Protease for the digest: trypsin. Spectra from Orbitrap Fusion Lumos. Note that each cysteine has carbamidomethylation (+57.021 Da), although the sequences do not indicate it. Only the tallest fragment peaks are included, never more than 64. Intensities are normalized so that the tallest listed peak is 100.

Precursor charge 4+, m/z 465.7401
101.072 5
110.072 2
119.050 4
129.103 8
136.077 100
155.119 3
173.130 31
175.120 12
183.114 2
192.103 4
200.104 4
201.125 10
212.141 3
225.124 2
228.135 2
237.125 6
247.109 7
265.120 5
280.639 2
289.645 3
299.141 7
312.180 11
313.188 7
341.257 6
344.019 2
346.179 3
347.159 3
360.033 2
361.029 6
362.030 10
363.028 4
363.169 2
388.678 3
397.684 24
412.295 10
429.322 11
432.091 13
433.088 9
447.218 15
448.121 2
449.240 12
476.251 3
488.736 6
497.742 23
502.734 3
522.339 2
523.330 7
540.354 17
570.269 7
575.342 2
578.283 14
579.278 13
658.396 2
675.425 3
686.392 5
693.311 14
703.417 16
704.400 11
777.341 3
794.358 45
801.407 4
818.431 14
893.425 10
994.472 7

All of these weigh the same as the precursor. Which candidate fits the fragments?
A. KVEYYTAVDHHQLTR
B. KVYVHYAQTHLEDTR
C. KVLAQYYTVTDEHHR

KVLAQYYTVTDEHHR (C).

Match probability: 99%
Annotated peaks:
m/z 136.08: Imm-Y
m/z 794.36: y6
m/z 173.13: internal-TV-CO
m/z 397.68: y6++
m/z 497.74: y8++
m/z 540.35: b5
m/z 703.42: b6
m/z 447.22: y7++
m/z 693.31: y5
m/z 578.28: y4
m/z 579.28: y9++
m/z 175.12: y1
m/z 449.24: y3
m/z 312.18: y2
m/z 201.13: internal-TV
m/z 893.43: y7
m/z 412.30: b4
m/z 313.19: internal-LAQ
m/z 570.27: y9-H2O++
m/z 523.33: b5-NH3
m/z 247.11: internal-YT-H2O
m/z 994.47: y8
m/z 488.74: y8-H2O++
m/z 237.13: internal-YT-CO
m/z 341.26: b3
m/z 265.12: internal-YT
m/z 101.07: Imm-Q
m/z 686.39: b6-NH3
m/z 200.10: internal-AQ
m/z 675.43: a6
m/z 476.25: internal-LAQY
m/z 388.68: y6-H2O++
m/z 347.16: y5++
m/z 289.65: y4++
m/z 280.64: y4-H2O++
m/z 225.12: y3++
m/z 110.07: Imm-H
m/z 522.34: b5-H2O
m/z 363.17: internal-AQY
m/z 183.11: internal-TV-H2O